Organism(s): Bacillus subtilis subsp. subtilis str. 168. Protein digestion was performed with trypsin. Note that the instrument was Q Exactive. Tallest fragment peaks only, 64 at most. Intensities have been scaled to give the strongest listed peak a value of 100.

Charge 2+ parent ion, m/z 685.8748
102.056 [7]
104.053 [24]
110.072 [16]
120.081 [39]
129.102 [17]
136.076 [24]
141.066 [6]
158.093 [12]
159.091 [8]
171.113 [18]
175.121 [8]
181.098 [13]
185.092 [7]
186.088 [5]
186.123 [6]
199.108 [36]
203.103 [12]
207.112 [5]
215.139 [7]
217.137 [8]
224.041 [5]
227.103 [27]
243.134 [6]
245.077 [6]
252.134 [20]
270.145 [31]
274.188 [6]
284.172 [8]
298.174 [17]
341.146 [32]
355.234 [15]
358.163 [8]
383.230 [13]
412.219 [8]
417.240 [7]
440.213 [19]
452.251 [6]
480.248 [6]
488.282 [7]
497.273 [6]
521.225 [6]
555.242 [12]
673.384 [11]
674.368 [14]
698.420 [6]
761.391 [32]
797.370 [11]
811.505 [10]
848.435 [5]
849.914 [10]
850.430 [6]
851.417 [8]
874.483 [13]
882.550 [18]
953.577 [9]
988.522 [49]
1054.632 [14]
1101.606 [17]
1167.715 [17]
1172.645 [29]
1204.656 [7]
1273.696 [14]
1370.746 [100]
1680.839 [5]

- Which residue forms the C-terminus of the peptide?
  R (arginine).

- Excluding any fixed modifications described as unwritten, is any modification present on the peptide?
  No.

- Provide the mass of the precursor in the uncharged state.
  Computed: 1369.735 Da. Method: (m/z − 1.00728) × 2.

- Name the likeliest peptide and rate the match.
  PTAINLSWALER (confidence 0.99)

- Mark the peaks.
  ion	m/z
imm E	102.056
y1-NH3+	158.093
imm W	159.091
a2+	171.113
y1+	175.121
b2-H2O+	181.098
b2+	199.108
b3-H2O+	252.134
b3+	270.145
a4+	355.234
b4+	383.230
b5-NH3+	480.248
y4+	488.282
b5+	497.273
y5+	674.368
y6+	761.391
y7+	874.483
y8+	988.522
y9+	1101.606
y10+	1172.645
y11+	1273.696
precursor+	1370.746

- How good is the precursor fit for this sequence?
  Calc. m/z 685.8750, error -0.3 ppm.